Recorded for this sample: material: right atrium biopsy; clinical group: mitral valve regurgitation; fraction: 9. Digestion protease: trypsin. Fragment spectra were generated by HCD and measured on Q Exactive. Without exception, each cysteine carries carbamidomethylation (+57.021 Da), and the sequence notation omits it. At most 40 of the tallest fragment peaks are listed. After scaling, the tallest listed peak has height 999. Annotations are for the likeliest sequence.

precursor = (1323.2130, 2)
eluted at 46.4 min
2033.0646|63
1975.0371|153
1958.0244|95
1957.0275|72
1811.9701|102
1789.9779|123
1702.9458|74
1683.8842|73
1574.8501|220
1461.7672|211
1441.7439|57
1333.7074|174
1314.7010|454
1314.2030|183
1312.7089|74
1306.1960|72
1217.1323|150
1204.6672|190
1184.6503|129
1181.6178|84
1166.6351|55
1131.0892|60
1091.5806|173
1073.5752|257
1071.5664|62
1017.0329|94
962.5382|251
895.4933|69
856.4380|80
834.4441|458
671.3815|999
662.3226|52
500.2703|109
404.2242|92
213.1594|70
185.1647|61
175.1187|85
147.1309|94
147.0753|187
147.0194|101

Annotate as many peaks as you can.
175.1187: y1
404.2242: y3
671.3815: y6
834.4441: y7
962.5382: y8
1091.5806: y9
1204.6672: y10
1333.7074: y11
1461.7672: y12
1574.8501: y13
1702.9458: y14
1789.9779: y15
895.4933: y15 2+
2033.0646: y17
1017.0329: y17 2+
1073.5752: y18 2+
1131.0892: y19 2+
1181.6178: y20 2+
1217.1323: y21 2+
213.1594: b2
500.2703: b5
856.4380: b8
1071.5664: b10
1184.6503: b11
1312.7089: b12
1441.7439: b13
1683.8842: b15
1811.9701: b16
1975.0371: b17
1166.6351: b11-H2O
1957.0275: b17-H2O
1958.0244: b17-NH3
185.1647: a2
1314.2030: prec-H2O 2+
1314.7010: prec-NH3 2+

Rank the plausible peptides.
VIATDINESKLQELEKYPGIQTR [99%]

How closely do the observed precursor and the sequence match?
The deviation from the calculated m/z of 1323.2109 is +1.6 ppm.

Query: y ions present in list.
y1, y3, y6, y7, y8, y9, y10, y11, y12, y13, y14, y15, y17, y18, y19, y20 and y21.

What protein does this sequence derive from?
Dehydrogenase/reductase SDR family member 6 (BDH2, Q9BUT1), residues 33 to 55.

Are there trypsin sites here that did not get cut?
Yes, 2; the enzyme did not cut after K10 and K16.